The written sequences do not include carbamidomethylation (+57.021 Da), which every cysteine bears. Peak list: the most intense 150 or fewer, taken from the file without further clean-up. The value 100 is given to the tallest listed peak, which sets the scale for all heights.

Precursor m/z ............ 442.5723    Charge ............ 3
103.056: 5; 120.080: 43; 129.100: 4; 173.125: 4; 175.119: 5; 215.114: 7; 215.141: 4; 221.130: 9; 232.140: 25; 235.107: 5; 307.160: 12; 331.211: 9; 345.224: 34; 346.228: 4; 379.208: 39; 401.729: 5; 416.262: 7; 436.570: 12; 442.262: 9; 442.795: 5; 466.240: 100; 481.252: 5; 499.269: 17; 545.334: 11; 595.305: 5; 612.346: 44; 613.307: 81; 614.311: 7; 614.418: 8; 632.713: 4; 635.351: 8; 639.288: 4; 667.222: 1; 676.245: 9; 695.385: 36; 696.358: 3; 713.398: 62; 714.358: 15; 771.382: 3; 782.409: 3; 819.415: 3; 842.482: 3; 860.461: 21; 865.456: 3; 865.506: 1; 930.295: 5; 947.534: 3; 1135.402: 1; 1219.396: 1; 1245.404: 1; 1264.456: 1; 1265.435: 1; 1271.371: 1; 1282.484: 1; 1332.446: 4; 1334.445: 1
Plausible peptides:
  KPWSLTFSFGR	confident
Molecular formula: C64H92N16O15; Theoretical neutral mass: 1324.6928 Da; Precursor mass error: +1.7 ppm; Intensity explained: 75%; Bonds covered: 7 of 10; Source protein: Fructose-bisphosphate aldolase (CEY00_Acc13454, A0A2R6QW32); Protein positions: 288-298; Protein's organism: Actinidia chinensis; Measured neutral mass: 1324.695 Da; Order not shown by the fragments: K1-S4
Matched peaks: 120.080: imm F, 175.119: y1, 215.114: y2-17, 232.140: y2, 235.107: int. FS, 307.160: y5(2+), 379.208: y3, 436.570: precursor-18(3+), 466.240: y4, 481.252: b4-18, 499.269: b4, 595.305: y5-18, 612.346: b5, 613.307: y5, 614.311: y5 iso1, 695.385: b6-18, 713.398: b6, 714.358: y6, 860.461: b7

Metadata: The sample was obtained from Actinidia chinensis. Recorded for this sample: material: extracellular vesicles from pollen; treatment: germinated pollen; medium: germination medium (10% sucrose, boric acid, calcium nitrate). The peptides come from proteins digested with trypsin. Which instrument? TripleTOF 6600.